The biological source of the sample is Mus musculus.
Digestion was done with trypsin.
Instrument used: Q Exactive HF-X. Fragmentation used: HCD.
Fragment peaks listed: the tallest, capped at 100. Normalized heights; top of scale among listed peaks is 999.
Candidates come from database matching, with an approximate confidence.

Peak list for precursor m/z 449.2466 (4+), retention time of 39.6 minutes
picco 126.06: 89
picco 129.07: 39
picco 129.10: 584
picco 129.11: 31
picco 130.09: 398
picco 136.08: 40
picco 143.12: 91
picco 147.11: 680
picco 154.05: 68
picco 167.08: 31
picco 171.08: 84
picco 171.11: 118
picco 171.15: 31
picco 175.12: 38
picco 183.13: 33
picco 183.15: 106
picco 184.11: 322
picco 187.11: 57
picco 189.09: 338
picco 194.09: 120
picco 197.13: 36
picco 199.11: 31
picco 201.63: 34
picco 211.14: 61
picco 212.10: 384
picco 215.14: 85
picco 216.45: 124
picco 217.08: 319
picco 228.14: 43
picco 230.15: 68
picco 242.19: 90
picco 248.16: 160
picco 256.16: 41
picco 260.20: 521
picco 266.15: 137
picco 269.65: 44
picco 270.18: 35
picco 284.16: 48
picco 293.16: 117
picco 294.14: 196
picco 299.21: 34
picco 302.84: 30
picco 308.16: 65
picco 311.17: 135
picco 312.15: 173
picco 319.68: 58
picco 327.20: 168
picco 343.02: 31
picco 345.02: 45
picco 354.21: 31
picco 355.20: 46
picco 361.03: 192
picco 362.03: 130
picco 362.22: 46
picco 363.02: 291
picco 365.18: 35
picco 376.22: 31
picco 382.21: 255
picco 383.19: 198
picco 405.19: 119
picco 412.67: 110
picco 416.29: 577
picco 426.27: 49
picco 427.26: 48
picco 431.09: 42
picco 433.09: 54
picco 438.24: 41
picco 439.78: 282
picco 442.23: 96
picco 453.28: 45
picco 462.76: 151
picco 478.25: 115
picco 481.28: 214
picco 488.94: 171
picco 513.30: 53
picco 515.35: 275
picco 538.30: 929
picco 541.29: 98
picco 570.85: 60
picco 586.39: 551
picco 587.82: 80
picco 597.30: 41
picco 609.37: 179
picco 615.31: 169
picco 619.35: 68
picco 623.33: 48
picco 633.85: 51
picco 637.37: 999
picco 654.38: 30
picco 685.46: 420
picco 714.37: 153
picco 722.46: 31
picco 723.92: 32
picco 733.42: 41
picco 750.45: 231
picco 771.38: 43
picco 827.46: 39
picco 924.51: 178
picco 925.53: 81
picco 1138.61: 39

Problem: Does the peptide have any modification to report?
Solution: Negative.

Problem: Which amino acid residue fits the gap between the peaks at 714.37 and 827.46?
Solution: The peaks are 113.09 apart, matching leucine or isoleucine (L/I) with residue mass 113.08.

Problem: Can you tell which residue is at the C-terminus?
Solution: Lysine [K].

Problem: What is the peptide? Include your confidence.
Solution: SEIPTKDVPIVHTETK, confident, 99%

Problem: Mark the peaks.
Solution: y1 147.11 | y2 248.16 | y4 478.25 | y5 615.31 | y5^2 308.16 | y6 714.37 | y7 827.46 | y8 924.51 | y8^2 462.76 | y10 1138.61 | y11^2 633.85 | y13^3 488.94 | b2 217.08 | b7 771.38 | y1-18 129.10 | y1-17 130.09 | y2-18 230.15 | y5-18 597.30 | b3-18 312.15 | b6-18^2 319.68 | a2 189.09 | int. PTK 327.20 | int. PTKD 442.23 | int. PTKDV 541.29

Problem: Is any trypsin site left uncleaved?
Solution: 1, on the C-terminal side of K6.

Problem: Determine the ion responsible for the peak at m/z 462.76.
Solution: m/z 462.76 is y8^2: the last 8 residues (PIVHTETK), charge 2+.